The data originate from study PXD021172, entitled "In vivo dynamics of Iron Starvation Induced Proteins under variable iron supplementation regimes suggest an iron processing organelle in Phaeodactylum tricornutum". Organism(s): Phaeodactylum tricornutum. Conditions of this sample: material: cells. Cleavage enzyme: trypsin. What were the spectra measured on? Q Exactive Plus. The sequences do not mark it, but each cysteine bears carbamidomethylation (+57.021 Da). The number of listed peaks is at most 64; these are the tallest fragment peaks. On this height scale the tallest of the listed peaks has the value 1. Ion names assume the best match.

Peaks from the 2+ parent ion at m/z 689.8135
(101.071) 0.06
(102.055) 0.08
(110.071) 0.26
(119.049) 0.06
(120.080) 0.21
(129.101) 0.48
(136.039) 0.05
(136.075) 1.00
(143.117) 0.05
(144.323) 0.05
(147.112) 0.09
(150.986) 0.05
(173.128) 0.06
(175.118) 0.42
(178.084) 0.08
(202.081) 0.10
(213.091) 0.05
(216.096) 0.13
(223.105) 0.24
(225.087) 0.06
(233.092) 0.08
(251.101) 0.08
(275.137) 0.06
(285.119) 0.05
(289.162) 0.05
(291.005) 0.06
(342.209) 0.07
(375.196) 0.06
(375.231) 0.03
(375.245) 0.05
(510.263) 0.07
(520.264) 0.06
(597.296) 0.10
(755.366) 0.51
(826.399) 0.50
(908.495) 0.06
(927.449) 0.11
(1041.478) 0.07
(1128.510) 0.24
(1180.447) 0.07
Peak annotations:
  175.118 y1
  510.263 y4
  597.296 y5
  755.366 y7
  826.399 y8
  927.449 y9
  1041.478 y10
  1128.510 y11
  251.101 b2
  233.092 b2-H2O
  223.105 a2
  202.081 internal SN
  216.096 internal NT
  120.080 imm F
  136.075 imm Y
Possible peptides:
- YSSNTASASSTFR, 99%
Modified residues: none
Formula: C57H87N17O23
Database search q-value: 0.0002
Protein match: WW domain-containing protein (PHATRDRAFT_47710, B7G4M2)